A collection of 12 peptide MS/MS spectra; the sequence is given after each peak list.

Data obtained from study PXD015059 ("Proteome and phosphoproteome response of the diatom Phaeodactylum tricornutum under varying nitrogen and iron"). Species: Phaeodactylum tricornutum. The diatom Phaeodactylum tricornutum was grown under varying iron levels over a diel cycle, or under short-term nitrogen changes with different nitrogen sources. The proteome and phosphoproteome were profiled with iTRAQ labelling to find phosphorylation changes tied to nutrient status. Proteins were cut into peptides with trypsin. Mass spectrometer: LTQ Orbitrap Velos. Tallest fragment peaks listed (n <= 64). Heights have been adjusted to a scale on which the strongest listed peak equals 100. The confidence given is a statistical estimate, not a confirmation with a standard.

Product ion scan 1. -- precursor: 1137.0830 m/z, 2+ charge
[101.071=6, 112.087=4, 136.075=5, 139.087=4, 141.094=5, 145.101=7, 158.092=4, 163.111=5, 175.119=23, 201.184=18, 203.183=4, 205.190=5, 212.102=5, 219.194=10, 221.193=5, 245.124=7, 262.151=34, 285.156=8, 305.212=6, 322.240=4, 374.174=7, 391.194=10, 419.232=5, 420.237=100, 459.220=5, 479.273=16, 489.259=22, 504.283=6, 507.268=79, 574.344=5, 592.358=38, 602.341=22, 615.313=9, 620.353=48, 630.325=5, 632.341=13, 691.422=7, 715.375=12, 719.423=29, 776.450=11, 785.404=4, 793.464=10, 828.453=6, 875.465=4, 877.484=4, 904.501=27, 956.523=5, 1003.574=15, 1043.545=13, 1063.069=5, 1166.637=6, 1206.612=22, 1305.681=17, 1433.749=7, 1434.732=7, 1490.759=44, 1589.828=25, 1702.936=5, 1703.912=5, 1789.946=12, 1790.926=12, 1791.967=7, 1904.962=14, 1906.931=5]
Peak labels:
175.119  y1
262.151  y2
391.194  y3
504.283  y4
632.341  y5
420.237  b1
507.268  b2
620.353  b3
719.423  b4
776.450  b5
904.501  b6
1003.574  b7
1166.637  b8
158.092  y1-NH3
245.124  y2-NH3
374.174  y3-NH3
615.313  y5-NH3
715.375  y6-CH4SO
828.453  y7-CH4SO
1043.545  y9-CH4SO
1206.612  y10-CH4SO
1305.681  y11-CH4SO
1490.759  y13-CH4SO
1589.828  y14-CH4SO
1789.946  y16-CH4SO
489.259  b2-H2O
602.341  b3-H2O
479.273  a2
592.358  a3
285.156  internal VGQ
101.071  Imm-Q
112.087  Imm-R-NH3
136.075  Imm-Y
305.212  tag ion
Interpretation: (itraq8)-DSIVGQVYSQIM(ox)QIESR
Reliability: 99%
Monoisotopic mass: 2272.1676 Da; Backbone bonds with an ion: 13 of 16

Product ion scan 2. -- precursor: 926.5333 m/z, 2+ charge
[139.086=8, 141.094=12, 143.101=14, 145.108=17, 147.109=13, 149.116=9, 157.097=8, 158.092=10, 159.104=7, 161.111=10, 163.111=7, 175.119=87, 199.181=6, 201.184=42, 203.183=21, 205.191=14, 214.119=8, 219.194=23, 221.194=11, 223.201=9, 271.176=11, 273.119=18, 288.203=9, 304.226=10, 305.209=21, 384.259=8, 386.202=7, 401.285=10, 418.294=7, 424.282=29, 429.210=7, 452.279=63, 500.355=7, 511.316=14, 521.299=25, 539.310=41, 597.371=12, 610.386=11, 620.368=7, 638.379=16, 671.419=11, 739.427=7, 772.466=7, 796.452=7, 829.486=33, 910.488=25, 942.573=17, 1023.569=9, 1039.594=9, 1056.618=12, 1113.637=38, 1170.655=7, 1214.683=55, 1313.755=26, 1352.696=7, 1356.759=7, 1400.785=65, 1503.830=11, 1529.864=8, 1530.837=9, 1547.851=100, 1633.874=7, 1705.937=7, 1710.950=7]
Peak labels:
175.119  y1
288.203  y2
401.285  y3
500.355  y4
671.419  y6
772.466  y7
829.486  y8
942.573  y9
1056.618  y10
1113.637  y11
1214.683  y12
1313.755  y13
1400.785  y14
452.279  b1
539.310  b2
638.379  b3
739.427  b4
796.452  b5
910.488  b6
1023.569  b7
1352.696  b11
158.092  y1-NH3
271.176  y2-NH3
384.259  y3-NH3
597.371  y5-NH3
1039.594  y10-NH3
521.299  b2-H2O
620.368  b3-H2O
1547.851  b13-NH3
424.282  a1
511.316  a2
610.386  a3
214.119  internal NV
273.119  internal TGN
386.202  internal TGNI
Interpretation: (itraq8)-FSVTGNIGTGNVLIR
Reliability: 99%
Monoisotopic mass: 1851.0521 Da; Backbone bonds with an ion: 13 of 14

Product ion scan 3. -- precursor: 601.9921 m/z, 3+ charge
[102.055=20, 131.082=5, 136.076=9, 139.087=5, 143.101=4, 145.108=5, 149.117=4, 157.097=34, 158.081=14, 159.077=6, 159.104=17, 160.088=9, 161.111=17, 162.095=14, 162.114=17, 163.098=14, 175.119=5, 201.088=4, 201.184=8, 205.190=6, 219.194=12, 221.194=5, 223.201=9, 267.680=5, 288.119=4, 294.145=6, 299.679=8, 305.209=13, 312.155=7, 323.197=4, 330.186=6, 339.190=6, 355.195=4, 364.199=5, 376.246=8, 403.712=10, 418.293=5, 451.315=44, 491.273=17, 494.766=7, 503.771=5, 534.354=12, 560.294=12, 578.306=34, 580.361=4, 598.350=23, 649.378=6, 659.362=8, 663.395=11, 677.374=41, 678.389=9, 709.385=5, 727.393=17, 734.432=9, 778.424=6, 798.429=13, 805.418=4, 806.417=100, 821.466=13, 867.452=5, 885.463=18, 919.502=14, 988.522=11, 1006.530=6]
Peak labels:
451.315  y1
598.350  y2
299.679  y2++
727.393  y3
364.199  y3++
798.429  y4
885.463  y5
376.246  b1
491.273  b2
578.306  b3
677.374  b4
806.417  b5
919.502  b6
1006.530  b7
534.354  y2-CH4SO
267.680  y2-CH4SO++
663.395  y3-CH4SO
709.385  y3-H2O
355.195  y3-H2O++
734.432  y4-CH4SO
821.466  y5-CH4SO
867.452  y5-H2O
560.294  b3-H2O
659.362  b4-H2O
988.522  b7-H2O
649.378  a4
778.424  a5
131.082  internal SA-CO
159.077  internal SA
201.088  internal AE
288.119  internal SAE
102.055  Imm-E
305.209  tag ion
Interpretation: (itraq8)-ADSVEISAEM(ox)K(itraq8)
Reliability: 99%
Monoisotopic mass: 1802.9545 Da; Backbone bonds with an ion: 10 of 10

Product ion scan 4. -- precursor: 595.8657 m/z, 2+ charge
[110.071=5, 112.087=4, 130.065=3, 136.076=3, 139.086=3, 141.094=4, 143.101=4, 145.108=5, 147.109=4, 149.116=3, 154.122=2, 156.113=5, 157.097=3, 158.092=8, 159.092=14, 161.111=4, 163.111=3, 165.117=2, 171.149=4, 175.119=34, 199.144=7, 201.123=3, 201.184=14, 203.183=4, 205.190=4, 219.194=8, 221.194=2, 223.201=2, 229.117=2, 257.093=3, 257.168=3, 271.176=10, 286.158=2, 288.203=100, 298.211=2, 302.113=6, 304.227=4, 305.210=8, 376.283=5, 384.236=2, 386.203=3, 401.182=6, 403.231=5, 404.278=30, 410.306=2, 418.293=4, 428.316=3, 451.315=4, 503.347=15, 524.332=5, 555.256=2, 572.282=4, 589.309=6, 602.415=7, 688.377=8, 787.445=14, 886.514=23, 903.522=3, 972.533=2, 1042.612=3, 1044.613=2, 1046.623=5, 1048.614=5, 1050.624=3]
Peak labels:
175.119  y1
288.203  y2
403.231  y3
589.309  y4
688.377  y5
787.445  y6
404.278  b1
503.347  b2
602.415  b3
903.522  b5
158.092  y1-NH3
271.176  y2-NH3
386.203  y3-NH3
572.282  y4-NH3
376.283  a1
171.149  internal VV-CO
199.144  internal VV
201.123  internal DL-CO
229.117  internal DL
302.113  internal WD
401.182  internal VWD
112.087  Imm-R-NH3
159.092  Imm-W
305.210  tag ion
Interpretation: (itraq8)-VVVWDLR
Reliability: 99%
Monoisotopic mass: 1189.7126 Da; Backbone bonds with an ion: 6 of 6

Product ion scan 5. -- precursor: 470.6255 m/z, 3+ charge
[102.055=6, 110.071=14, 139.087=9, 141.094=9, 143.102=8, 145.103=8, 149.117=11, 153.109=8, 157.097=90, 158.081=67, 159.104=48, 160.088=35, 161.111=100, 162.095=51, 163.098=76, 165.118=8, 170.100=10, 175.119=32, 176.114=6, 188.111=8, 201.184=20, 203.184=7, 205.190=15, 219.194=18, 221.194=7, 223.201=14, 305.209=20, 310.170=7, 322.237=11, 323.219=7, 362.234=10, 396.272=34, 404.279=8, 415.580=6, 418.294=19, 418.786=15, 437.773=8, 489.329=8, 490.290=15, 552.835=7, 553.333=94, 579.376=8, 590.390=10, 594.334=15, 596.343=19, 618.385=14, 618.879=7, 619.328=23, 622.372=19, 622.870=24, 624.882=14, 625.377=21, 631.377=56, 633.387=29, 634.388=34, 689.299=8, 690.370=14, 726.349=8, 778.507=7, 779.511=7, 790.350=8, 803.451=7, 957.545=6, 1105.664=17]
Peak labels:
175.119  y1
396.272  y4++
362.234  b1
490.290  b2
619.328  b3
690.370  b4
803.451  b5
618.385  b6++
590.390  y2-NH3
102.055  Imm-E
305.209  tag ion
Interpretation: (itraq8)-GQEALK(itraq8)R
Reliability: 90%
Monoisotopic mass: 1408.8612 Da; Backbone bonds with an ion: 6 of 6

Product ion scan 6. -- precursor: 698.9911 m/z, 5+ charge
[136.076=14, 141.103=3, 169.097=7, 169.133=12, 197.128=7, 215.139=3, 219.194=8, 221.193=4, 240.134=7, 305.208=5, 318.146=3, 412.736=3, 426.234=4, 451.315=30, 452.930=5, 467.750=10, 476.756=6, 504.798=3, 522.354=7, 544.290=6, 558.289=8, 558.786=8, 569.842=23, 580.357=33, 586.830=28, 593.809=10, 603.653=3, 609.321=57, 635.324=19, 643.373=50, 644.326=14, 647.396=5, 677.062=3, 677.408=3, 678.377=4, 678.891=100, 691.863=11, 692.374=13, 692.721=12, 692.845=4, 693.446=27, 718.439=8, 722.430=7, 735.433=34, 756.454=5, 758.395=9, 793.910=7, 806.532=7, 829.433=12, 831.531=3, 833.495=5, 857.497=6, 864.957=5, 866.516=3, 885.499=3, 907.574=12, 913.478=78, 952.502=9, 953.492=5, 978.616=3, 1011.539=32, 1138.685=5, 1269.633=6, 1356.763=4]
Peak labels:
866.516  y4
758.395  y10++
793.910  y11++
829.433  y12++
864.957  y13++
913.478  y14++
609.321  y14+++
1011.539  y16++
586.830  b8++
643.373  b9++
1356.763  b10
678.891  b10++
735.433  b11++
833.495  b13++
635.324  y8-NH3++
141.103  internal PA-CO
169.097  internal PA
169.133  internal PV-CO
197.128  internal PV
240.134  internal PAA
136.076  Imm-Y
Interpretation: (itraq8)-RLPDSAVELAIPVPAAATQAAYDK(itraq8)VC(cam)R
Reliability: 90%
Monoisotopic mass: 3489.9227 Da; Backbone bonds with an ion: 10 of 26

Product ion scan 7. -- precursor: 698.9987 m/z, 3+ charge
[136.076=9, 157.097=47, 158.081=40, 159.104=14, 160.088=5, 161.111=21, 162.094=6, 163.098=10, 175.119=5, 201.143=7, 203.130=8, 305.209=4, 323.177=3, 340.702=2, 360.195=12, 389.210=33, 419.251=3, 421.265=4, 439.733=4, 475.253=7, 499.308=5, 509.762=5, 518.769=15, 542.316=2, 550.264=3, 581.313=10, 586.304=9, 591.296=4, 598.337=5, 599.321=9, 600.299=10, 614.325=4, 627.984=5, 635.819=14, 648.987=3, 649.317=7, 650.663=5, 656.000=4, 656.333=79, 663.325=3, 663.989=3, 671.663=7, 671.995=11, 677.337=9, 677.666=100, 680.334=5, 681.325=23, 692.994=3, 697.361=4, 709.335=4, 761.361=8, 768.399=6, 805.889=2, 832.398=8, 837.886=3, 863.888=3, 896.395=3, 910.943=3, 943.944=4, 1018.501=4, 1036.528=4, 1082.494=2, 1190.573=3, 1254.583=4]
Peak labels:
175.119  y1
550.264  y4
896.395  y7
419.251  b1
389.210  b4++
439.733  b5++
475.253  b6++
1036.528  b7
518.769  b7++
600.299  b8++
635.819  b9++
709.335  b10++
837.886  b12++
614.325  y5-CH4SO
761.361  y6-CH4SO
832.398  y7-CH4SO
1082.494  y9-CH4SO
1254.583  y11-CH4SO
509.762  b7-H2O++
591.296  b8-H2O++
677.666  precursor-CH4SO+++
692.994  precursor-H2O+++
136.076  Imm-Y
305.209  tag ion
Interpretation: (itraq8)-NRSDTASYAM(ox)QEM(ox)VR
Reliability: 99%
Monoisotopic mass: 2093.9777 Da; Backbone bonds with an ion: 11 of 14

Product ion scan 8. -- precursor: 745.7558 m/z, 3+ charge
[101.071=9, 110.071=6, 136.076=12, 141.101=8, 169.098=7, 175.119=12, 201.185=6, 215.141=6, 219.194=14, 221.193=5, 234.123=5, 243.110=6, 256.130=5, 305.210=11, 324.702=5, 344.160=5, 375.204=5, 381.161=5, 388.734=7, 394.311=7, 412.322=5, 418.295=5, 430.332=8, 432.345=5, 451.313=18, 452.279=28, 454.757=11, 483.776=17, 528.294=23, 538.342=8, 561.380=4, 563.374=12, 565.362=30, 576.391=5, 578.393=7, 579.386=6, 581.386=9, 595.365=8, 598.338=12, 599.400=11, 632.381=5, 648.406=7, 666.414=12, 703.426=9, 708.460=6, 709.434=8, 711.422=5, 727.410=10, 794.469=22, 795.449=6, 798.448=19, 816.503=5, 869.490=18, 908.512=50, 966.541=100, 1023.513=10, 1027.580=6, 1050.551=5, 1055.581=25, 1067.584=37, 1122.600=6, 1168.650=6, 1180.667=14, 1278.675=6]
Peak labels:
175.119  y1
598.338  y4
711.422  y5
798.448  y6
869.490  y7
966.541  y8
483.776  y8++
1067.584  y9
1180.667  y10
452.279  b1
565.362  b2
666.414  b3
794.469  b4
908.512  b5
1055.581  b6
1168.650  b7
1050.551  y9-NH3
648.406  b3-H2O
1027.580  a6
141.101  internal PA-CO
169.098  internal PA
243.110  internal QN
256.130  internal PAS
375.204  internal NFL
101.071  Imm-Q
136.076  Imm-Y
305.210  tag ion
Interpretation: (itraq8)-FLTQNFLTPASIFYIR
Reliability: 99%
Monoisotopic mass: 2234.2406 Da; Backbone bonds with an ion: 13 of 15

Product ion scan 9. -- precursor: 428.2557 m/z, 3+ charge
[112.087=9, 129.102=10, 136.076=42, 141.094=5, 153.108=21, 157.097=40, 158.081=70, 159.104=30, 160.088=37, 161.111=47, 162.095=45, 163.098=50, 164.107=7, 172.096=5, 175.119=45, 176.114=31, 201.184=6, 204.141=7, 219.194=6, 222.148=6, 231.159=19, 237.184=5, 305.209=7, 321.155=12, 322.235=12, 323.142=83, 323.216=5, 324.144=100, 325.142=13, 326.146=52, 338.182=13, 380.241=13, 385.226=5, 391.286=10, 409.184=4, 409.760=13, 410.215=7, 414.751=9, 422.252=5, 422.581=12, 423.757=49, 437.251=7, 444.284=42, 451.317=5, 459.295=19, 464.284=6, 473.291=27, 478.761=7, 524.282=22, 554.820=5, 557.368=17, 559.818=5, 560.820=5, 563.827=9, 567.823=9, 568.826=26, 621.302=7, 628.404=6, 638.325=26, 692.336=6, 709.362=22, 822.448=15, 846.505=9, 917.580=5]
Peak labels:
175.119  y1
338.182  y2
437.251  y3
524.282  y4
638.325  y5
709.362  y6
822.448  y7
231.159  b1++
323.216  b3++
380.241  b4++
846.505  b5
423.757  b5++
473.291  b6++
554.820  b7++
321.155  y2-NH3
621.302  y5-NH3
692.336  y6-NH3
557.368  b2-NH3
628.404  b3-NH3
414.751  b5-H2O++
464.284  b6-H2O++
422.252  precursor-H2O+++
422.581  precursor-NH3+++
112.087  Imm-R-NH3
136.076  Imm-Y
Interpretation: (itraq8)-RIANSVYR
Reliability: 99%
Monoisotopic mass: 1281.7460 Da; Backbone bonds with an ion: 7 of 7

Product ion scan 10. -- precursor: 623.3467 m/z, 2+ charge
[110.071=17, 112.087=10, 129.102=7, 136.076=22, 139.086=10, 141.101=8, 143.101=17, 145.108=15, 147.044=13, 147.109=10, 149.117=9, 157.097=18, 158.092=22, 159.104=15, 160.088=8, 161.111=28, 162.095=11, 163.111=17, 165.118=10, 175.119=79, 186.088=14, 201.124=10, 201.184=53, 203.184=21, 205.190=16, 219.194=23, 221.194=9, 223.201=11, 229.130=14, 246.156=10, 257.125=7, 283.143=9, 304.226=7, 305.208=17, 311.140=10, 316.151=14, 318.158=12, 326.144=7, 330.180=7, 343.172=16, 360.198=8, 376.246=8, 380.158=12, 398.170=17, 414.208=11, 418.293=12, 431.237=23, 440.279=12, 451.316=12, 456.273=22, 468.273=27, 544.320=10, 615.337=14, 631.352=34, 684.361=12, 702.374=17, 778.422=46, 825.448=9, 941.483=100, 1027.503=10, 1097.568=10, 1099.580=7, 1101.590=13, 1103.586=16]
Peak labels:
175.119  y1
246.156  y2
360.198  y3
431.237  y4
544.320  y5
631.352  y6
778.422  y7
468.273  b1
615.337  b2
702.374  b3
158.092  y1-NH3
229.130  y2-NH3
343.172  y3-NH3
414.208  y4-NH3
684.361  b3-H2O
440.279  a1
257.125  internal ANA
112.087  Imm-R-NH3
136.076  Imm-Y
Interpretation: (itraq8)-YFSIANAR
Reliability: 99%
Monoisotopic mass: 1244.6820 Da; Backbone bonds with an ion: 7 of 7

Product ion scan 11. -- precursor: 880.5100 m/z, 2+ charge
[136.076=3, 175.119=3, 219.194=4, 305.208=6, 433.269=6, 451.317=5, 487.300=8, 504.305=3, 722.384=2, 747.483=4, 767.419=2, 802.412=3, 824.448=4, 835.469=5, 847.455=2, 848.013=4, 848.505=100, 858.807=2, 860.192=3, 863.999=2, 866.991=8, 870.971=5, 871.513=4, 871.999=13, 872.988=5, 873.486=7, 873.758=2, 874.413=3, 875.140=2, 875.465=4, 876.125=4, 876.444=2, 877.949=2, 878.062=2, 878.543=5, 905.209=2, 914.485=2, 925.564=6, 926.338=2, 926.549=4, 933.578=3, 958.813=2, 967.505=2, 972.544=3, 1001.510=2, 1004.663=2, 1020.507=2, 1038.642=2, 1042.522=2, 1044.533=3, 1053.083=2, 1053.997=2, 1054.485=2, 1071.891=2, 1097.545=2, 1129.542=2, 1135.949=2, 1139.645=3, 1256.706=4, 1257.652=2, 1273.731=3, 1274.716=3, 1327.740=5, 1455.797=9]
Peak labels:
175.119  y1
487.300  y4
925.564  y8
1038.642  y9
1256.706  y11
1327.740  y12
433.269  b1
504.305  b2
722.384  b4
835.469  b5
1273.731  b9
848.505  precursor-CH4SO++
871.513  precursor-H2O++
871.999  precursor-NH3++
Interpretation: (itraq8)-QAAM(ox)IPLLDLAQR
Reliability: 99%
Monoisotopic mass: 1758.9969 Da; Backbone bonds with an ion: 6 of 12

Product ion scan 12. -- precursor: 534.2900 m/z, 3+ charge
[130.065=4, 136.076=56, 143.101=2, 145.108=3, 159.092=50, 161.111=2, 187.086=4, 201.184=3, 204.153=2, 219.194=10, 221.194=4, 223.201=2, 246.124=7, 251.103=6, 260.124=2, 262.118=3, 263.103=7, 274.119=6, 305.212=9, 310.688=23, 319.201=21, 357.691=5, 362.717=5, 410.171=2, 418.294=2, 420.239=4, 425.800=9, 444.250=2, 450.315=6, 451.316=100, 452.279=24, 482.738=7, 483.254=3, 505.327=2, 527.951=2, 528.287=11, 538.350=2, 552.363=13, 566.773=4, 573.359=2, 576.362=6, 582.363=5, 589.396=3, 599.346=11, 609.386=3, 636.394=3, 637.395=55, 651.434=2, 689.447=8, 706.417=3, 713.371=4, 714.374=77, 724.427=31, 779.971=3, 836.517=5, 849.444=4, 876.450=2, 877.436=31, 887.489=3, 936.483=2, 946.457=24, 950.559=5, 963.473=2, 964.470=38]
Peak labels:
451.316  y1
637.395  y2
319.201  y2++
724.427  y3
362.717  y3++
887.489  y4
444.250  y4++
452.279  b1
599.346  b2
714.374  b3
877.436  b4
964.470  b5
310.688  y2-NH3++
706.417  y3-H2O
946.457  b5-H2O
849.444  a4
528.287  precursor-H2O+++
246.124  internal SW-CO
251.103  internal YS
263.103  internal FD
274.119  internal SW
136.076  Imm-Y
159.092  Imm-W
305.212  tag ion
Interpretation: (itraq8)-FFDYSWK(itraq8)
Reliability: 99%
Monoisotopic mass: 1599.8547 Da; Backbone bonds with an ion: 6 of 6